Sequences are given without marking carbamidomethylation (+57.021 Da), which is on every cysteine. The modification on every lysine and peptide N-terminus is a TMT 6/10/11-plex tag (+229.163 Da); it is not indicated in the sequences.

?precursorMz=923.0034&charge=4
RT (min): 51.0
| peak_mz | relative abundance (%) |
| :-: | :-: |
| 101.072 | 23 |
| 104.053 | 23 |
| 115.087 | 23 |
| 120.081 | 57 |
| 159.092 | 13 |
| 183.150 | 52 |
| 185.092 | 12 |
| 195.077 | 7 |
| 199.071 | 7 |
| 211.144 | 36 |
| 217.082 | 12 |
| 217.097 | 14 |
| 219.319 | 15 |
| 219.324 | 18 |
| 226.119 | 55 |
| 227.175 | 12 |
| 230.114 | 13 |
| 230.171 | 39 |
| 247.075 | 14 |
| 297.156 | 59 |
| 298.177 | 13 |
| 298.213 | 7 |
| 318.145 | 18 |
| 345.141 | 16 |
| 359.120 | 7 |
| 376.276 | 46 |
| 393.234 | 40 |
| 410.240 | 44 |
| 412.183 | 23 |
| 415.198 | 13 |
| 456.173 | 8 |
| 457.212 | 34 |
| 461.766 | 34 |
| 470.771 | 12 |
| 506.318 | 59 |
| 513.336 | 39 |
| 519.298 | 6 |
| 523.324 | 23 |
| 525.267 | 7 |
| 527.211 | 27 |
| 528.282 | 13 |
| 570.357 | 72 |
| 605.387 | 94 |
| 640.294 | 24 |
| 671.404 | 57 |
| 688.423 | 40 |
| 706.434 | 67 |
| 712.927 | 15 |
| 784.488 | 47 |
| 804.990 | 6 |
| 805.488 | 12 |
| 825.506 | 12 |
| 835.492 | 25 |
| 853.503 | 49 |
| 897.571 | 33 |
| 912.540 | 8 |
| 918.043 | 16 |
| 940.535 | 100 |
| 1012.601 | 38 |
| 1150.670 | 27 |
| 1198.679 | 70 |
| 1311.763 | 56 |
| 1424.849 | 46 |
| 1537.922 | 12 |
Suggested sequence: YLVTFSPLMDTQDDPQAIIIWDILTGHK
Reliability: near certain, 99%
Mods: only the fixed ones | Theoretical neutral mass: 3687.9628 Da | Mass error: +5.9 ppm | Explained intensity: 88% | Bond coverage: 19 of 27 | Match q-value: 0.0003 | Order not fixed by the main ion series: P7-L8, M9-Q16
Assigned peaks: {"y1": 376.28, "y2": 513.34, "y3": 570.36, "y4": 671.40, "y5": 784.49, "y6": 897.57, "y7": 1012.60, "y8": 1198.68, "y9": 1311.76, "y10": 1424.85, "y10^2": 712.93, "y11": 1537.92, "y12^2": 804.99, "b1": 393.23, "b2": 506.32, "b3": 605.39, "b4": 706.43, "b5": 853.50, "b6": 940.54, "b8": 1150.67, "b4-H2O": 688.42, "b5-H2O": 835.49, "a5": 825.51, "a6": 912.54, "int(PL-CO)": 183.15, "int(SP)": 185.09, "int(DT-H2O)": 199.07, "int(PL)": 211.14, "int(DT)": 217.08, "int(PQ)": 226.12, "int(II)": 227.18, "int(TQ)": 230.11, "int(MD)": 247.08, "int(PQA)": 297.16, "int(SPL)": 298.18, "int(AII)": 298.21, "int(DTQ)": 345.14, "int(QDD)": 359.12, "int(PQAI)": 410.24, "int(DPQA)": 412.18, "int(IWD)": 415.20, "int(QDDP)": 456.17, "int(PLMD)": 457.21, "int(PQAII)": 523.32, "int(IIWD)": 528.28, "imm. Q": 101.07, "imm. M": 104.05, "imm. F": 120.08, "imm. W": 159.09, "whole tag": 230.17, "y12^2+i": 805.49}

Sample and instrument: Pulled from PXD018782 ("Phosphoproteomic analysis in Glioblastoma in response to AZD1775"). Species sampled: Homo sapiens. Digestion enzyme: trypsin. Fragmentation = HCD.